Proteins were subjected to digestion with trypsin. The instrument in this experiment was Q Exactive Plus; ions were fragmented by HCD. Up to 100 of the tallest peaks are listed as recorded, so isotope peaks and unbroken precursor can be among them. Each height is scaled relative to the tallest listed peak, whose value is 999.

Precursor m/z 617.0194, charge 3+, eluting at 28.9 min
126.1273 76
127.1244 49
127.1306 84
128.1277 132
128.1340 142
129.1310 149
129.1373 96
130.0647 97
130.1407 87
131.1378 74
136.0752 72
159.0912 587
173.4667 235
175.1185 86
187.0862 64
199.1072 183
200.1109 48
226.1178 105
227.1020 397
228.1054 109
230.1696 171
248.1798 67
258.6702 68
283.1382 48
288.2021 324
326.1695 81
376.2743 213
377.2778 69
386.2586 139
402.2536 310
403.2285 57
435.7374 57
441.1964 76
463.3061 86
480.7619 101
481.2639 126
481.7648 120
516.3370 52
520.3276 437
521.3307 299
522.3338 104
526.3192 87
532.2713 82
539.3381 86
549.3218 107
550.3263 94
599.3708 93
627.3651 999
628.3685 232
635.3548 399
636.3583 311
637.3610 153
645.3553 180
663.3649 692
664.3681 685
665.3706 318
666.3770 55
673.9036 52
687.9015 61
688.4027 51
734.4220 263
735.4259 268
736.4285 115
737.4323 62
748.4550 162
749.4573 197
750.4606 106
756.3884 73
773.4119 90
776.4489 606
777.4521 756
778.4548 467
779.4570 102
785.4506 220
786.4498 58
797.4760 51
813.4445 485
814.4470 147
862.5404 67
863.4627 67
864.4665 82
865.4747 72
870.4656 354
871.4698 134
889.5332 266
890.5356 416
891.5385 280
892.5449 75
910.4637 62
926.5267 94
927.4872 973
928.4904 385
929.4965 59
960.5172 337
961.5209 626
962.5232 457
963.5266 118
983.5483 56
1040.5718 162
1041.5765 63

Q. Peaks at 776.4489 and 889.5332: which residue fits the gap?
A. A difference of 113.0843 is observed; it matches leucine or isoleucine (L/I), residue mass 113.0841.

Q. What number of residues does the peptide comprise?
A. Its length is 13 residues.

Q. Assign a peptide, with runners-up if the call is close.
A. [TMT6plex]-GVYNLLPEVDGSK[TMT6plex]
Posterior probability: 99%

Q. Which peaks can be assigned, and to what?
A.
y_1	376.2743
y_2	463.3061
y_3	520.3276
y_4	635.3548
y_5	734.4220
y_6	863.4627
y_7	960.5172
y_7++	480.7619
b_2	386.2586
b_3	549.3218
b_4	663.3649
b_5	776.4489
b_6	889.5332
y_12-NH3++	773.4119
b_4-H2O	645.3553
a_5	748.4550
internal PEV	326.1695
internal PEVD	441.1964
Imm-Y	136.0752
cleaved tag	230.1696
reporter ion	126.1273
reporter ion	127.1244
reporter ion	127.1306
reporter ion	128.1277
reporter ion	128.1340
reporter ion	129.1310
reporter ion	129.1373
reporter ion	130.1407
reporter ion	131.1378
y_1 isotope	377.2778
y_3 isotope	521.3307
y_3 2nd isotope	522.3338
y_4 isotope	636.3583
y_4 2nd isotope	637.3610

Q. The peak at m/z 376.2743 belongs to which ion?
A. m/z 376.2743 represents y_1, namely the last residue (K), charge 1+.

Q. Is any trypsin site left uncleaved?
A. No site was missed.

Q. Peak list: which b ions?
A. b2, b3, b4, b5 and b6.

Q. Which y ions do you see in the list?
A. y1, y2, y3, y4, y5, y6 and y7.